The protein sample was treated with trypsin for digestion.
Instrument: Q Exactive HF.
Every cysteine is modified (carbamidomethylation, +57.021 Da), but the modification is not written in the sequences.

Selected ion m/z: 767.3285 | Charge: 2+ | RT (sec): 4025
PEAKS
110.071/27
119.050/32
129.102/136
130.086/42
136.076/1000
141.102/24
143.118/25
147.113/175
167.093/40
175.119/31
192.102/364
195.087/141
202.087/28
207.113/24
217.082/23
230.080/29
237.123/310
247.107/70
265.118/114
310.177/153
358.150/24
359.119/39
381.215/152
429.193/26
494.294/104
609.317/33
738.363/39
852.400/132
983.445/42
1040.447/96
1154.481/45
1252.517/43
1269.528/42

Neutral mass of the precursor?
The m/z less the proton mass (1.00728), all multiplied by 2, is 1532.642 Da.

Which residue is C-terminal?
Lysine, K.

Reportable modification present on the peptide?
Modifications to report: none.

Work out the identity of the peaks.
129.10 -> y1-18, 130.09 -> y1-17, 136.08 -> immonium Y, 147.11 -> y1, 217.08 -> internal TD, 237.12 -> a2, 247.11 -> b2-18, 265.12 -> b2, 310.18 -> y2, 359.12 -> internal NED, 381.22 -> y3, 429.19 -> internal EDLA, 494.29 -> y4, 609.32 -> y5, 738.36 -> y6, 852.40 -> y7, 983.45 -> y8, 1040.45 -> y9, 1252.52 -> y11-17, 1269.53 -> y11

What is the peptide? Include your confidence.
* YTDNGMNEDLAYK: 0.99

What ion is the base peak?
m/z 136.076 is due to immonium Y, that is, the immonium ion of tyrosine.

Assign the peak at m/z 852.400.
The ion y7 accounts for m/z 852.400: the last 7 residues (NEDLAYK), charge 1+.

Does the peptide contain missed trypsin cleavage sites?
Missed sites: 0.

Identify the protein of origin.
Ketol-acid reductoisomerase (LOC100799921, I1LUL9), residues 328 to 340.